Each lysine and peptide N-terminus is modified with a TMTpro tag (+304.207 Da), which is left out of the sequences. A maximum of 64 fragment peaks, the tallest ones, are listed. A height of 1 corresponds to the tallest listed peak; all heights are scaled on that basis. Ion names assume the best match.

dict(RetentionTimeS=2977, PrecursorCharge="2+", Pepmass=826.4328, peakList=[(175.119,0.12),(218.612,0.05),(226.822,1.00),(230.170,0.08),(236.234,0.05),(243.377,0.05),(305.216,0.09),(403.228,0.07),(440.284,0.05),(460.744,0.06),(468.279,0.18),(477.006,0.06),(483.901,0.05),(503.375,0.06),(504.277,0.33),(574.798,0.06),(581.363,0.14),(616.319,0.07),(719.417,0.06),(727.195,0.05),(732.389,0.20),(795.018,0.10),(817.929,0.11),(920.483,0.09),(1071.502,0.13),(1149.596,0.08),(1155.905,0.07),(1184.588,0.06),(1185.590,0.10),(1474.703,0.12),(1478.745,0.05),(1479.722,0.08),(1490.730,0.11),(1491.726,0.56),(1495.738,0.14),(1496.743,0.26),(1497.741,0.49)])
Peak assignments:
- y1+, 175.119
- y3+, 403.228
- y4+, 504.277
- y6+, 732.389
- y9+, 1071.502
- y10+, 1184.588
- b1+, 468.279
- b2+, 581.363
- b5+, 920.483
- b5++, 460.744
- b7++, 574.798
- b8-H2O++, 616.319
- a1+, 440.284
- prec-NH3++, 817.929
- tag ion, 305.216
Interpretation: YLHSDIDTVER
Posterior probability: 99%
Close rivals: none
Modified residues: only the fixed ones
Elemental formula: C66[13C]7H115N17[15N]2O24
Monoisotopic mass: 1650.8538 Da
Precursor mass error: -1.7 ppm
Share of listed intensity explained: 32%
Backbone bonds with an ion: 6 of 10
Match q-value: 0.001
Neutral mass: 1650.851 Da
Residues the ladder does not order: H3-D5, I6-D7, V9-E10

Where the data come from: The protease here was trypsin. Note that the instrument was Orbitrap Fusion Lumos.